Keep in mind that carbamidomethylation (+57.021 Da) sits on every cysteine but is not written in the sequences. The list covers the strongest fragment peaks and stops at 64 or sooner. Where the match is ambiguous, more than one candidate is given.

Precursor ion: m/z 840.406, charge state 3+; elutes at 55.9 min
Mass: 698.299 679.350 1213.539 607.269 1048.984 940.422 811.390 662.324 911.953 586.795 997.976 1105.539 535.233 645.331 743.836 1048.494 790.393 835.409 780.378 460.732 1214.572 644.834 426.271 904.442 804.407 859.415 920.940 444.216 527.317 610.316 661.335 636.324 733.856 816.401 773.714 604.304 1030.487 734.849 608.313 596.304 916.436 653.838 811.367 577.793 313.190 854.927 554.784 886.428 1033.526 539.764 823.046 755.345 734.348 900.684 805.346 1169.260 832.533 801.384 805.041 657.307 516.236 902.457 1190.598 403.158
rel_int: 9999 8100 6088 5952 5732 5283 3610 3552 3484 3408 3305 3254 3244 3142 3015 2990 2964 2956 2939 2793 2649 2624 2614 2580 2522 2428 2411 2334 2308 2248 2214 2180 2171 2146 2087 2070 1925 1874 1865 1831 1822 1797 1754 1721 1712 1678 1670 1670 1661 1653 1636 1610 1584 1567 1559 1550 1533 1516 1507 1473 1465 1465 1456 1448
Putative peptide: QHTLQAPGSISSVCLELYESDGK (secure, 99%)
Modifications: only the fixed ones
Molecular formula: C107H171N29O39S
Theoretical neutral mass: 2518.2010 Da
Explained intensity: 52%
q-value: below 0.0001
Protein's organism: Homo sapiens
Observed mass: 2518.196 Da
Stretches of unproven order: Q1-Q5, P7-S9, E19-K23
Ions assigned: y5 535.233, y6 698.299, y7 811.390, y8 940.422, y10 1213.539, y10(2+) 607.269, y13(2+) 743.836, y17(2+) 920.940, b5 608.313, b6 679.350, b9(2+) 460.732, b10 1033.526, b12(2+) 604.304, b13(2+) 653.838, b14(2+) 733.856, b15(2+) 790.393, b16(2+) 854.927, b6-H2O 661.335, b6-NH3 662.324, b8-NH3 816.401, b9-H2O 902.457, b13-H2O(2+) 644.834, b13-NH3(2+) 645.331, b19-H2O(2+) 1048.494, b19-NH3(2+) 1048.984

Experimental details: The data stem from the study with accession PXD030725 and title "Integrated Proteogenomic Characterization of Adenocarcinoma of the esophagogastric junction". Biological source: Homo sapiens. For digestion, trypsin was used. Instrument = autoflex.